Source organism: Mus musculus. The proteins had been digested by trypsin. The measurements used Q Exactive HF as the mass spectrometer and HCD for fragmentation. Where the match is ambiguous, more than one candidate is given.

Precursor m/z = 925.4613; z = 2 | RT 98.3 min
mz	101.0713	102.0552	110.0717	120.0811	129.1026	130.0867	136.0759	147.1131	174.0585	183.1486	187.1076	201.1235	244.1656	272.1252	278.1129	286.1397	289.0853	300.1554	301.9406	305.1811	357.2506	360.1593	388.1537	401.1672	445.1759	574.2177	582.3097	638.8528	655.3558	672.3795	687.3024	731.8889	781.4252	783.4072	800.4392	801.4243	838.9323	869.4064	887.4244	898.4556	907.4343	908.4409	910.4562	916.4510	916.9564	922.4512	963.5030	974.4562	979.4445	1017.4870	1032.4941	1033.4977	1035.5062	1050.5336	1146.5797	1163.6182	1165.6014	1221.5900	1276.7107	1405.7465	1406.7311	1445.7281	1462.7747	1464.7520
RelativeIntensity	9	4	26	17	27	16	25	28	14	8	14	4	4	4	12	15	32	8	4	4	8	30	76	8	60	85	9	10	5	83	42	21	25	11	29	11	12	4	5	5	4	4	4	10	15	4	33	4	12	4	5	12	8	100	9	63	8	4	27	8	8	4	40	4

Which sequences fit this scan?
(+42.01)-MDVGELLSYQPNRGTK
Assignment confidence: 99%
Alternatives: none close

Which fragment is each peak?
101.0713 (immonium Q), 102.0552 (immonium E), 129.1026 (y1-H2O), 130.0867 (y1-NH3), 136.0759 (immonium Y), 147.1131 (y1), 174.0585 (b1), 201.1235 (internal LS), 272.1252 (internal DVG), 286.1397 (internal VGE), 289.0853 (b2), 300.1554 (internal GEL), 305.1811 (y3), 360.1593 (a3), 388.1537 (b3), 401.1672 (internal DVGE), 445.1759 (b4), 574.2177 (b5), 582.3097 (y10^2+), 638.8528 (y11^2+), 655.3558 (y6-NH3), 672.3795 (y6), 687.3024 (b6), 731.8889 (y13^2+), 781.4252 (y14^2+), 783.4072 (y7-NH3), 800.4392 (y7), 838.9323 (y15^2+), 869.4064 (b8-H2O), 887.4244 (b8), 916.4510 (parent-H2O^2+), 916.9564 (parent-H2O^2+ 13C), 963.5030 (y8), 1033.4977 (y9-NH3), 1050.5336 (y9), 1163.6182 (y10), 1276.7107 (y11), 1405.7465 (y12), 1445.7281 (y13-NH3), 1462.7747 (y13)

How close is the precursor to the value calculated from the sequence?
The calculated m/z is 925.4593, so the error is +2.2 ppm.

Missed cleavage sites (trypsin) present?
The missed-cleavage count is 1, with no cut after R13.

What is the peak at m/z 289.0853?
Peak at m/z 289.0853, assigned b2: the first 2 residues (MD), charge 1+.

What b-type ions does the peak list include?
b1, b2, b3, b4, b5, b6 and b8.